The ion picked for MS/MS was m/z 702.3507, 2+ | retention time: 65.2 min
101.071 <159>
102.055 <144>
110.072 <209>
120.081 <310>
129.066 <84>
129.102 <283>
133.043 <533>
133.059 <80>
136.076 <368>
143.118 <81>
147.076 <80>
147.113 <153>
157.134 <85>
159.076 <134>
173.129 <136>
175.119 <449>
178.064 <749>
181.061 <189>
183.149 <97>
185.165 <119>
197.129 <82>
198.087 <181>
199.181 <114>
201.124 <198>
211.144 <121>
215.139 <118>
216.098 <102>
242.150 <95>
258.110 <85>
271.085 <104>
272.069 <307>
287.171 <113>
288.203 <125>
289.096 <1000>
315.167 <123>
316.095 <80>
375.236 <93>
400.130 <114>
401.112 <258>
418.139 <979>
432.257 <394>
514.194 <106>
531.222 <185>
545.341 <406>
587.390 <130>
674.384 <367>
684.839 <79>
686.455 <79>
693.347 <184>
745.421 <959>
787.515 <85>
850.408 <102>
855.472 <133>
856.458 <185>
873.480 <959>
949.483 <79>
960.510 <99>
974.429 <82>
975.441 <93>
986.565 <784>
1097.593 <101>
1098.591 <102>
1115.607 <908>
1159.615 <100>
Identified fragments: {"175.119": "y1 +R", "288.203": "y2 +L", "375.236": "y3 +S", "432.257": "y4 +G", "545.341": "y5 +L", "674.384": "y6 +E", "745.421": "y7 +A", "873.480": "y8 +Q", "986.565": "y9 +L", "1115.607": "y10 +E", "289.096": "b2 +C[Carbamidomethyl]Q", "418.139": "b3 +E", "531.222": "b4 +L", "855.472": "y8-18", "856.458": "y8-17", "1097.593": "y10-18", "271.085": "b2-18", "272.069": "b2-17", "400.130": "b3-18", "401.112": "b3-17", "514.194": "b4-17", "133.043": "a1", "693.347": "prec-18^2", "173.129": "int(SL-28)", "201.124": "int(SL)", "242.150": "int(LQ)", "258.110": "int(QE)", "101.071": "Q immonium", "102.055": "E immonium", "1098.591": "y10-18 13C"}
Likeliest peptide: C[Carbamidomethyl]QELQAELGSLR - very strong
Monoisotopic mass: 1402.6875 Da | Precursor error: -0.4 ppm | Intensity explained: 68% | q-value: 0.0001 | Protein match: Ankyrin repeat protein 1 (GL50803_00113622, A8BKY7) | Species: Giardia intestinalis | Measured neutral mass: 1402.687 Da | Order not fixed by the main ion series: C1-Q2

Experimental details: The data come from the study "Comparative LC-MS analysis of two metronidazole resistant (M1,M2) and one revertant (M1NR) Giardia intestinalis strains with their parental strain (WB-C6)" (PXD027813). The sample was taken from Giardia lamblia ATCC 50803. Digestion of the proteins employed trypsin. Fragment spectra were generated by HCD and measured on Q Exactive Plus.